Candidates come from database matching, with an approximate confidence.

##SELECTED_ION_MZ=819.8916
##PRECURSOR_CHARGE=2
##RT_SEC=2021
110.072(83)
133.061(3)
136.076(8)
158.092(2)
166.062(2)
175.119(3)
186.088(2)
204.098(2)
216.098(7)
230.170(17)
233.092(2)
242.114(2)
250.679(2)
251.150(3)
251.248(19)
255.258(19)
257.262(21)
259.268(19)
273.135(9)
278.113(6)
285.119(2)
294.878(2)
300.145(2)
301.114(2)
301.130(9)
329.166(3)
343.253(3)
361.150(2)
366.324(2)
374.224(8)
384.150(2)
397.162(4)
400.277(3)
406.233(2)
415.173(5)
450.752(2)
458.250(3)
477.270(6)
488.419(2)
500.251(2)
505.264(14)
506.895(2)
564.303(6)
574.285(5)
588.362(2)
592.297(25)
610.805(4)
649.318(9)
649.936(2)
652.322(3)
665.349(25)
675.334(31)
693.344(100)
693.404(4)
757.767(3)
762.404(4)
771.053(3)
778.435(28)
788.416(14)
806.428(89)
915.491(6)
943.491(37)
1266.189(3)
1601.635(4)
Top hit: [TMT6plex]-GSMSTIHYNTNAN (confident)
Mods: a TMT 6/10/11-plex tag on the N-terminus
Molecular formula: C65[13C]4H108N19[15N]O24S
Calculated monoisotopic mass: 1637.7671 Da
Matched intensity: 77%
Cleavages seen: 9 of 12
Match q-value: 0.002
Neutral mass: 1637.769 Da
Annotation:
y1	133.061
y2	204.098
b2	374.224
b3	505.264
b4	592.297
b5	693.344
b6	806.428
b7	943.491
b9++	610.805
y2-H2O	186.088
y3-NH3	301.114
b4-H2O	574.285
b5-H2O	675.334
b6-H2O	788.416
b10-H2O++	652.322
a3	477.270
a4	564.303
a5	665.349
a6	778.435
a7	915.491
internal NT	216.098
internal IH	251.150
internal HY-CO	273.135
internal YN	278.113
internal HY	301.130
internal HYN	415.173
immonium H	110.072
immonium Y	136.076
tag ion	230.170

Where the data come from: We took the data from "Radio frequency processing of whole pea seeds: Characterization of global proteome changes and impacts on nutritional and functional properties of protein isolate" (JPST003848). The sample was obtained from Lathyrus oleraceus subsp. oleraceus. Experimental condition: material: seed protein isolate. Proteolytic enzyme: trypsin. Instrument: Q Exactive.